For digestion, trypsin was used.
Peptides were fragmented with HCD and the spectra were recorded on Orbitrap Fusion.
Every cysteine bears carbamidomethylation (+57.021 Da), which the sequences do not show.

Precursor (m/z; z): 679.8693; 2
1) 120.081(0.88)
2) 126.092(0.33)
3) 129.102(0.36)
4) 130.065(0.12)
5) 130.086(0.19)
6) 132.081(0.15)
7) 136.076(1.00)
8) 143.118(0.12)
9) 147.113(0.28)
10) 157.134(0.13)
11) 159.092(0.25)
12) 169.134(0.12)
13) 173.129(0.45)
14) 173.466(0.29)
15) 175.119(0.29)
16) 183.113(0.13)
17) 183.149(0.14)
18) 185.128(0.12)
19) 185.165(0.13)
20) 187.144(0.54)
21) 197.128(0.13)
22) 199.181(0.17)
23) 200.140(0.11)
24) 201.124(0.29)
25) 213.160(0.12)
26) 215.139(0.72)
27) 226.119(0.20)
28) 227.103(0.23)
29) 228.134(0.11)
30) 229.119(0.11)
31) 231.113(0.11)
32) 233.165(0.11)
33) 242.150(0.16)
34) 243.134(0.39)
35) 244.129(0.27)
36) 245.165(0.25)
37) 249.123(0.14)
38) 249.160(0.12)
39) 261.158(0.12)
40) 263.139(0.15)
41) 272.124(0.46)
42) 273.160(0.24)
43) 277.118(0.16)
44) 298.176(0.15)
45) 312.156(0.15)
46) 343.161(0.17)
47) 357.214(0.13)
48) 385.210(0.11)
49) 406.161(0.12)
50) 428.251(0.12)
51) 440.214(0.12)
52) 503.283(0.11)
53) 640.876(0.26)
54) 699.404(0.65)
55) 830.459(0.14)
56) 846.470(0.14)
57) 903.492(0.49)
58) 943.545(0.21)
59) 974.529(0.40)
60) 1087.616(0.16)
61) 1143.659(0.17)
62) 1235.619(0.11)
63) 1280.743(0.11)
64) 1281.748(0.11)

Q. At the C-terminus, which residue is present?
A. K (lysine).

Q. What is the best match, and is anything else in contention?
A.
1) N[Deamidated]GVLAGFPVDQLK	near certain

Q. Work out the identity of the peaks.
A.
| m/z | ion |
|---|---|
| 120.08 | immonium F |
| 699.40 | y6 |
| 903.49 | y8 |
| 272.12 | b3 |
| 974.53 | y9 |
| 129.10 | y1-H2O |
| 147.11 | y1 |
| 244.13 | a3 |
| 130.09 | y1-NH3 |
| 343.16 | VDQ internal |
| 1087.62 | y10 |
| 242.15 | LAG internal |
| 312.16 | PVD internal |
| 846.47 | y7 |
| 357.21 | a4 |
| 440.21 | PVDQ internal |
| 503.28 | y4 |
| 385.21 | b4 |

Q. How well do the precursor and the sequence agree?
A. Computed m/z 679.8694, giving -0.1 ppm error.

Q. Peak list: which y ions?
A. y1, y4, y6, y7, y8, y9 and y10.

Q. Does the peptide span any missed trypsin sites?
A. No missed cleavages.